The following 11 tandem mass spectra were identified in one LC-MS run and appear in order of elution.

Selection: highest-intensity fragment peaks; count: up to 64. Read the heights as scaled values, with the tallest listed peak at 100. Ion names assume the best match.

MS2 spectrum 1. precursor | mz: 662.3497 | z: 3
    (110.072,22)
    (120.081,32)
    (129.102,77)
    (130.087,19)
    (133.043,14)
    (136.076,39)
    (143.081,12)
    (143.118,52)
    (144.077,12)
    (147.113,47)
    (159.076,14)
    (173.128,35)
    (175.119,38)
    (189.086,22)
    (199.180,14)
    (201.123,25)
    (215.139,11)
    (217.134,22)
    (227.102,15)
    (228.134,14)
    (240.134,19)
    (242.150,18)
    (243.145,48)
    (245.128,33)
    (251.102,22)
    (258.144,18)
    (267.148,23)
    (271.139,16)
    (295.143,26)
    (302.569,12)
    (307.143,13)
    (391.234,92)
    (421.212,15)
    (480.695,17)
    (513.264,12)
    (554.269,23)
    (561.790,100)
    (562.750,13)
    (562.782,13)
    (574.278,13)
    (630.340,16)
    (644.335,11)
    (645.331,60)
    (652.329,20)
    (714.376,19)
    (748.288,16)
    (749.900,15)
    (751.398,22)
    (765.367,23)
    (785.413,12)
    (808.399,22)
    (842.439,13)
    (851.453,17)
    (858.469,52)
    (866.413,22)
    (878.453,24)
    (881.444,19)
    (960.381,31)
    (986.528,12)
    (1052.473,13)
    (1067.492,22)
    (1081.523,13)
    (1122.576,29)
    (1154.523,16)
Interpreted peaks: 110.072 imm. H, 175.119 y1, 189.086 b2, 714.376 y12(2+), 749.900 y13(2+), 785.413 y14(2+), 842.439 y15(2+), 858.469 y7, 986.528 y8
Peptide call: STINAAAELQQPQHAHLR
Estimated probability: 90%

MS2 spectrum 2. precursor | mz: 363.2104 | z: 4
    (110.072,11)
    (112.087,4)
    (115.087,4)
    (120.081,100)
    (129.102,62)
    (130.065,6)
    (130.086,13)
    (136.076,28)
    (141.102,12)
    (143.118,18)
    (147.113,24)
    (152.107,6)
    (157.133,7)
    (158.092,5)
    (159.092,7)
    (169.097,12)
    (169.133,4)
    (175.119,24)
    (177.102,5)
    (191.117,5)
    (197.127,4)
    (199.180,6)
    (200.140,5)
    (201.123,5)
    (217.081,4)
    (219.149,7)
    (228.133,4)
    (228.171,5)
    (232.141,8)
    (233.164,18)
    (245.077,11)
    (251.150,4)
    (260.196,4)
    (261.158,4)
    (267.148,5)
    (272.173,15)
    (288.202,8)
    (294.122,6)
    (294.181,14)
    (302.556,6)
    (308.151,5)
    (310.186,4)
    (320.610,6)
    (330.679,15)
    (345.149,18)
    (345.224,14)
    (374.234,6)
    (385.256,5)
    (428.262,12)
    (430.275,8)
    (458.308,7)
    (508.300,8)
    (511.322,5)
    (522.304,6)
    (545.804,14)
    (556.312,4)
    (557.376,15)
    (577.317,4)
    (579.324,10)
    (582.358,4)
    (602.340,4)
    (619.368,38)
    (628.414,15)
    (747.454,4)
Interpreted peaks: 110.072 imm. H, 112.087 imm. R-17, 120.081 imm. F, 158.092 y1-17, 175.119 y1, 219.149 a2, 272.173 y2, 310.186 y5(2+), 374.234 y6(2+), 545.804 y9(2+), 602.340 y10(2+), 619.368 y5, 747.454 y6
Peptide call: VFIDEVKPLHPR
Estimated probability: 98%

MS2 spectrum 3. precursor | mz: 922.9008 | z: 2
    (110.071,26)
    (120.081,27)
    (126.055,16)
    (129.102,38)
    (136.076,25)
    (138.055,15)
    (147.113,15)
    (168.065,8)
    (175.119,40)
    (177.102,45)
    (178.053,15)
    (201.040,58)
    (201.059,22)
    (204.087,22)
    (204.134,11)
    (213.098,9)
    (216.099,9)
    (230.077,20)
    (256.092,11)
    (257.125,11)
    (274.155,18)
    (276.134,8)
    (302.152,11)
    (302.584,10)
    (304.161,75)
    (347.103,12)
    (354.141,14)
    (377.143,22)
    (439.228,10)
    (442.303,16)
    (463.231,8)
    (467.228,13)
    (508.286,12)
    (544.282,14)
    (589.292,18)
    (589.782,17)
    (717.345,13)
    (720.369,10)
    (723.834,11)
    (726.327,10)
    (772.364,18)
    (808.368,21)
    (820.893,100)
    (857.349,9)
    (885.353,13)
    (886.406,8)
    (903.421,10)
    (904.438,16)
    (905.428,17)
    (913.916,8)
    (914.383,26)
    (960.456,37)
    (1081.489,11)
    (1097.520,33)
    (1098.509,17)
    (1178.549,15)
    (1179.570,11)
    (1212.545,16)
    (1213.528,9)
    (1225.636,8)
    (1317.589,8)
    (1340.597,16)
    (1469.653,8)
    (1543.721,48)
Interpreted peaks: 110.071 imm. H, 120.081 imm. F, 175.119 y1, 230.077 b2, 304.161 y2, 377.143 b3, 589.292 y5, 717.345 y6, 726.327 y12-17(2+), 808.368 y13(2+), 857.349 y14-17(2+), 885.353 b7, 886.406 y7-17, 903.421 y7, 914.383 precursor-17(2+), 960.456 y8, 1097.520 y9, 1212.545 y10, 1340.597 y11
Peptide call: NDFQQDHGWQGLDER
Estimated probability: 99%

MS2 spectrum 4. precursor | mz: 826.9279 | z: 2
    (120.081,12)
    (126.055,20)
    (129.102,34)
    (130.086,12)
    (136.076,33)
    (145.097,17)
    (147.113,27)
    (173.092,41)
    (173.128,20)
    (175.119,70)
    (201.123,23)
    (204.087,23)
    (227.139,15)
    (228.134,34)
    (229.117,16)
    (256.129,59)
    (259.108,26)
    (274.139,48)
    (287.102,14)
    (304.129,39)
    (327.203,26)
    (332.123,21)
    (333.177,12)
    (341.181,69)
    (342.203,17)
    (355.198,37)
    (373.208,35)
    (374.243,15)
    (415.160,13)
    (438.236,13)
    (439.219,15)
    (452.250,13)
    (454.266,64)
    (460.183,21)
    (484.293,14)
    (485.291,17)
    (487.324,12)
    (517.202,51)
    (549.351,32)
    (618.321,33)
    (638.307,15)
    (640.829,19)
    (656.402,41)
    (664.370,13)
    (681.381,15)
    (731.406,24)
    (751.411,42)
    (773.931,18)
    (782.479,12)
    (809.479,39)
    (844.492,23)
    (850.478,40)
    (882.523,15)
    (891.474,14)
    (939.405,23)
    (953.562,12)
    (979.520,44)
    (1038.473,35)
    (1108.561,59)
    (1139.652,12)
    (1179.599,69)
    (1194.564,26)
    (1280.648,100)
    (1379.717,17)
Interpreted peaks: 120.081 imm. F, 145.097 a2, 173.092 b2, 173.128 internal TV-28, 175.119 y1, 201.123 internal TV, 229.117 internal EV, 256.129 b3-18, 274.139 b3, 355.198 b4-18, 373.208 b4, 549.351 y4, 640.829 y11(2+), 751.411 y6, 850.478 y7, 979.520 y8, 1108.561 y9, 1179.599 y10, 1280.648 y11, 1379.717 y12
Peptide call: TATVTAEEVSDFVKR
Estimated probability: 99%

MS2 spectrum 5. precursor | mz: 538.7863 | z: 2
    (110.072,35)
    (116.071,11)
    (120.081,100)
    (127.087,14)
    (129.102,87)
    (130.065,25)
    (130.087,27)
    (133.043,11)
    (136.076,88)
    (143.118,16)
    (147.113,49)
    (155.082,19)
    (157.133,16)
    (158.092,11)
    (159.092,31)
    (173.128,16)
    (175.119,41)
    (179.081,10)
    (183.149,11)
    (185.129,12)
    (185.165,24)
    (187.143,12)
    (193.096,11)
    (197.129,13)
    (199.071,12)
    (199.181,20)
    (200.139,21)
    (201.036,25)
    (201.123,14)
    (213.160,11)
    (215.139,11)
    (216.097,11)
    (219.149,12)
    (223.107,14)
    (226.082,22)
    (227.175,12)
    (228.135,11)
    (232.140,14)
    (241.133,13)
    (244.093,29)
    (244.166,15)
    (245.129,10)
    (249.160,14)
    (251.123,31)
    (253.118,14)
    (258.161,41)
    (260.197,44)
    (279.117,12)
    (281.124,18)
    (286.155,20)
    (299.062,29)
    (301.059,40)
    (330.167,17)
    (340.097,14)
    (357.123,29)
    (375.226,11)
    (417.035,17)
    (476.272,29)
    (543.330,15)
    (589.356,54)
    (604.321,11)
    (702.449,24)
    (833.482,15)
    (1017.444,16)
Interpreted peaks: 129.102 y1-18, 130.087 y1-17, 147.113 y1, 216.097 a2, 226.082 b2-18, 244.093 b2, 260.197 y2, 330.167 internal LTD, 357.123 b3-18, 375.226 y3, 476.272 y4, 589.356 y5, 833.482 y7
Peptide call: ENMLLTDLK
Estimated probability: 99%

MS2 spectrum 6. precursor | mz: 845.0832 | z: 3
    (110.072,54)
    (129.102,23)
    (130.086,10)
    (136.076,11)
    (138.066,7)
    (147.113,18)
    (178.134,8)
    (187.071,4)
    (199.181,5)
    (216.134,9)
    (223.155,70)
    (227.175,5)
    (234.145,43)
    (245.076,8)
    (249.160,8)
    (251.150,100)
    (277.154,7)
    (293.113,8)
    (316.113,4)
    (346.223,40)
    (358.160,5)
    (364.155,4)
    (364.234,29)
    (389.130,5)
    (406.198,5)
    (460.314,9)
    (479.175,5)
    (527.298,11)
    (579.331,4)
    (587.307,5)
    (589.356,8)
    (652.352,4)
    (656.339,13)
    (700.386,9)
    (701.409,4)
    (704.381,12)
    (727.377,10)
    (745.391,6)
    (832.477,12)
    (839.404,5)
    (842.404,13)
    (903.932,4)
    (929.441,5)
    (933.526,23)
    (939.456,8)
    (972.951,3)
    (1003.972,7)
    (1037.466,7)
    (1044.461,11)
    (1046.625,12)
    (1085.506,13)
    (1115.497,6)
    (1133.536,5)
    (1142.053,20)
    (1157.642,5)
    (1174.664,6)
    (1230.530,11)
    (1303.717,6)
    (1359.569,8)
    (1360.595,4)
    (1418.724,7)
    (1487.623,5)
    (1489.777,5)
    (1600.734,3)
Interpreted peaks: 110.072 imm. H, 129.102 y1-18, 130.086 y1-17, 136.076 imm. Y, 147.113 y1, 187.071 internal AD, 199.181 internal LI-28, 216.134 y2-18, 223.155 a2, 227.175 internal LI, 234.145 y2, 245.076 internal DE, 249.160 internal IY-28, 251.150 b2, 277.154 internal IY, 293.113 internal YE, 316.113 internal EAD, 346.223 b3-18, 358.160 internal DEI, 364.234 b3, 389.130 internal ADSD, 406.198 internal IYE, 460.314 y4, 479.175 internal YEAD, 527.298 b4, 579.331 y10-17(2+), 589.356 y5, 652.352 y11(2+), 656.339 b5, 704.381 y6, 727.377 b6, 745.391 y13(2+), 832.477 y7, 839.404 precursor-17(3+), 842.404 b7, 903.932 y16(2+), 929.441 b8, 933.526 y8, 939.456 y17(2+), 972.951 b17(2+), 1003.972 y18(2+), 1037.466 b18(2+), 1044.461 b9, 1085.506 y19(2+), 1115.497 b10, 1133.536 y20-17(2+), 1142.053 y20(2+), 1157.642 y10-17, 1174.664 y10, 1230.530 b11, 1303.717 y11, 1359.569 b12, 1418.724 y12, 1487.623 b13, 1489.777 y13
Peptide call: HLIYEADSDADEQLTKDEILSK
Estimated probability: 99%

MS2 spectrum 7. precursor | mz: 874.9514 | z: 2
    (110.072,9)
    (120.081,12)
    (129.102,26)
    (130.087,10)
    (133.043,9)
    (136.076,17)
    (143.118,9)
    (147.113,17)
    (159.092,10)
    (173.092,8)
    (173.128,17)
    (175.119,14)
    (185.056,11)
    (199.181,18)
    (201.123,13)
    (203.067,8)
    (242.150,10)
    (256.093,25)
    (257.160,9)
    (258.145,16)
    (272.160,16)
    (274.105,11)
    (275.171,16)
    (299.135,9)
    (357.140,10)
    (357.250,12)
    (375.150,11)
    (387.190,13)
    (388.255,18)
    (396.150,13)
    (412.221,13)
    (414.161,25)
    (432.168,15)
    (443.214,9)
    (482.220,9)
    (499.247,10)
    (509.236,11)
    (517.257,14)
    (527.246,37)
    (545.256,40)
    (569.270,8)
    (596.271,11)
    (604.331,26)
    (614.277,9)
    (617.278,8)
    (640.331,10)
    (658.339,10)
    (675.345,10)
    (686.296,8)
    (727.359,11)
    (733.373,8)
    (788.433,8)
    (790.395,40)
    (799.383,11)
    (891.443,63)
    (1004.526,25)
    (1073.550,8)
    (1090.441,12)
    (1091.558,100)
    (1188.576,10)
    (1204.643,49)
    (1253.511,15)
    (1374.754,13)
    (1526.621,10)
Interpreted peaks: 129.102 y1-18, 130.087 y1-17, 147.113 y1, 173.092 internal AT, 173.128 internal IS-28, 185.056 b2-18, 201.123 internal IS, 203.067 b2, 242.150 internal IQ, 256.093 b3-18, 257.160 y2-18, 258.145 y2-17, 272.160 internal TGL, 274.105 b3, 275.171 y2, 357.140 b4-18, 375.150 b4, 388.255 y3, 414.161 b5-18, 432.168 b5, 527.246 b6-18, 545.256 b6, 604.331 y5, 640.331 b7-18, 658.339 b7, 727.359 b8-18, 733.373 y6, 790.395 y7, 891.443 y8, 1004.526 y9, 1073.550 y10-18, 1091.558 y10, 1204.643 y11, 1374.754 y13
Peptide call: DSATGLISITGESEIQK
Estimated probability: 99%

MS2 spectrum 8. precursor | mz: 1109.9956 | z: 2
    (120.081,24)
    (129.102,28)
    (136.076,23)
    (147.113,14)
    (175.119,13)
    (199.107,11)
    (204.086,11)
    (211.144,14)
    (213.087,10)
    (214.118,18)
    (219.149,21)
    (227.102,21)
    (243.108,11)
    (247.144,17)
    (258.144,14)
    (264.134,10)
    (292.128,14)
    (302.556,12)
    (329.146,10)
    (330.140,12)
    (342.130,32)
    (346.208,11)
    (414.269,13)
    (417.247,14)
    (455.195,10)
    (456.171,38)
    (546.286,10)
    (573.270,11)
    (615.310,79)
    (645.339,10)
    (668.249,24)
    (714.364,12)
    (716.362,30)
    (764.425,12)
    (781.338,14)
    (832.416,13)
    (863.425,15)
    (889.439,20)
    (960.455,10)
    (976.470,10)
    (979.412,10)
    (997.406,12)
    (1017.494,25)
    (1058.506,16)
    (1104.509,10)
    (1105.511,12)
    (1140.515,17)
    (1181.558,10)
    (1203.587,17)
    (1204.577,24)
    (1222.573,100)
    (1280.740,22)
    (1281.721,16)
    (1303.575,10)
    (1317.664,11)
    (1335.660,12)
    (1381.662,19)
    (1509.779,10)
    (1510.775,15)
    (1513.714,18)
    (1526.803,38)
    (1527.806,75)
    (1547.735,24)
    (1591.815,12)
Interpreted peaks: 120.081 imm. F, 129.102 y1-18, 147.113 y1, 258.144 y2-17, 342.130 internal PED, 456.171 internal PEDN, 615.310 y5, 668.249 internal PEDNPD, 716.362 y6, 863.425 y7, 997.406 b9, 1222.573 y10, 1335.660 y11, 1547.735 y13
Peptide call: DTPEDNPDIPFDFTPENQK
Estimated probability: 90%

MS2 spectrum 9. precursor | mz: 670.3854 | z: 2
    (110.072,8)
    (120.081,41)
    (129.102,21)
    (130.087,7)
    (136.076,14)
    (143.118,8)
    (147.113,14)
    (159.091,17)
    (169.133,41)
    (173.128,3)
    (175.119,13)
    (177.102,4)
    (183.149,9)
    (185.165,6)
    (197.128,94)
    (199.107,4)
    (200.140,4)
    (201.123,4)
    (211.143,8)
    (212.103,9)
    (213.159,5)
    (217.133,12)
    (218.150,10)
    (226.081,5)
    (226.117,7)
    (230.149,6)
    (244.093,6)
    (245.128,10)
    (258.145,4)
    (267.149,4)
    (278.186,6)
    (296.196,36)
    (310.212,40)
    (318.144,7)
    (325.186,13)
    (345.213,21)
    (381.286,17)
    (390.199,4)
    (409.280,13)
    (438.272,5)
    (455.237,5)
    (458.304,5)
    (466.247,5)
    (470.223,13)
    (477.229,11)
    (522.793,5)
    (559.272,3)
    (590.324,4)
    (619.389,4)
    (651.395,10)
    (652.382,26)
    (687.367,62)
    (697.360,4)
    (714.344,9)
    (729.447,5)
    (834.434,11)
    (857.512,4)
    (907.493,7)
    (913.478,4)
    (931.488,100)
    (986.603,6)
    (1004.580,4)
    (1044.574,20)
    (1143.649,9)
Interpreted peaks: 120.081 imm. F, 129.102 y1-18, 130.087 y1-17, 147.113 y1, 169.133 a2, 183.149 internal LP-28, 185.165 internal VL-28, 197.128 b2, 200.140 y2-18, 201.123 y2-17, 211.143 internal LP, 213.159 internal VL, 217.133 internal PF-28, 218.150 y2, 244.093 internal GDA, 245.128 internal PF, 258.145 internal LSG, 278.186 b3-18, 296.196 b3, 310.212 internal PVL, 381.286 a4, 390.199 y4, 409.280 b4, 466.247 y9(2+), 470.223 internal PLSGD, 477.229 y5, 522.793 y10(2+), 687.367 y7, 834.434 y8, 913.478 y9-18, 931.488 y9, 1044.574 y10, 1143.649 y11
Peptide call: VPVLPFPLSGDAK
Estimated probability: 99%

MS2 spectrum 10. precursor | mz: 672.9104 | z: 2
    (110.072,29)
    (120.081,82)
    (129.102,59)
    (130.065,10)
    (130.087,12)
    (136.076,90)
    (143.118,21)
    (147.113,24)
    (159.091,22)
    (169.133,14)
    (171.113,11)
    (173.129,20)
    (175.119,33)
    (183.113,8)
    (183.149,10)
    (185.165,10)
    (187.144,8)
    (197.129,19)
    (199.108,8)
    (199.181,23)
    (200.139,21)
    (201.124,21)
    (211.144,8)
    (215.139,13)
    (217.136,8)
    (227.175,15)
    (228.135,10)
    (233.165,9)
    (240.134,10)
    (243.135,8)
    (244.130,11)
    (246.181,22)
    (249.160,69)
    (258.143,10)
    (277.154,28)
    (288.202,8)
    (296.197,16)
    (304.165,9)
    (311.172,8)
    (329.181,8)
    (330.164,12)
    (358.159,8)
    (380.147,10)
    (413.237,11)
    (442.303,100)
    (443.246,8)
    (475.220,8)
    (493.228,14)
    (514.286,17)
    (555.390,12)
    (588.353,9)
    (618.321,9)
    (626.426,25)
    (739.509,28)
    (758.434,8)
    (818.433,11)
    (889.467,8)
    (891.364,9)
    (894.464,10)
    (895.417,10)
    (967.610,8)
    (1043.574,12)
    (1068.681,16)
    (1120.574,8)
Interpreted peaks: 129.102 y1-18, 130.087 y1-17, 136.076 imm. Y, 147.113 y1, 246.181 y2, 249.160 a2, 277.154 b2, 296.197 internal PVV, 330.164 internal TDI, 380.147 internal YTD, 413.237 internal DILA, 442.303 y4, 475.220 b4-18, 493.228 b4, 555.390 y5, 626.426 y6, 739.509 y7, 967.610 y9, 1068.681 y10
Peptide call: IYTDILAIPVVK
Estimated probability: 99%

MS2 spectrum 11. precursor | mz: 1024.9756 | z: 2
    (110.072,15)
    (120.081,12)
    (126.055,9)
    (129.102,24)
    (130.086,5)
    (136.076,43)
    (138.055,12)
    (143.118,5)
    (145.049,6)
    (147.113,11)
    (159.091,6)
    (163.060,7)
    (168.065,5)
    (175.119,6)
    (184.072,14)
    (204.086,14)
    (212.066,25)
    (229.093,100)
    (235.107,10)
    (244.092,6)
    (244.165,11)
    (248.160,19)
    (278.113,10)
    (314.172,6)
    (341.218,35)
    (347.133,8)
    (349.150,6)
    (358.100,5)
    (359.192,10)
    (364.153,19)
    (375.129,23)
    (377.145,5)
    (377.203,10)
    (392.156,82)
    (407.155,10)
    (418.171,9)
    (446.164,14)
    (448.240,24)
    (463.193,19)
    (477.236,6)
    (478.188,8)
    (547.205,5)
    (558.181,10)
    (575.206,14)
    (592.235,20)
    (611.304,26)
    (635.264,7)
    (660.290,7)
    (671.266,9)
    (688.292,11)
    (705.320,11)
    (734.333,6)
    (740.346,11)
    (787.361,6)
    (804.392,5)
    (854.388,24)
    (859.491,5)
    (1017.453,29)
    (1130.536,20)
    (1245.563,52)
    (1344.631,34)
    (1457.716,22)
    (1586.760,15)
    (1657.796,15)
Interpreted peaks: 129.102 y1-18, 130.086 y1-17, 136.076 imm. Y, 147.113 y1, 212.066 b2-17, 229.093 b2, 235.107 internal YA, 244.092 internal NE, 248.160 y2, 278.113 internal NY, 314.172 internal AEL, 349.150 internal NYA, 359.192 y3-18, 364.153 internal YAE, 375.129 b3-17, 377.203 y3, 392.156 b3, 407.155 internal YNE, 446.164 b4-17, 448.240 y4, 463.193 b4, 477.236 internal YAEL, 575.206 b5-17, 592.235 b5, 611.304 y5, 688.292 b6-17, 705.320 b6, 740.346 y6, 787.361 b7-17, 804.392 b7, 854.388 y7, 1017.453 y8, 1130.536 y9, 1245.563 y10, 1344.631 y11, 1457.716 y12, 1586.760 y13, 1657.796 y14
Peptide call: NNYAELVDLYNEYAETK
Estimated probability: 99%

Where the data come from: The biological source of the sample is Tenebrio molitor. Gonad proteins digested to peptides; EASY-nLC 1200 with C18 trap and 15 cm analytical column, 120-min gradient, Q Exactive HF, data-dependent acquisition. Proteolysis: trypsin. MS instrument: Q Exactive HF | fragmentation: HCD.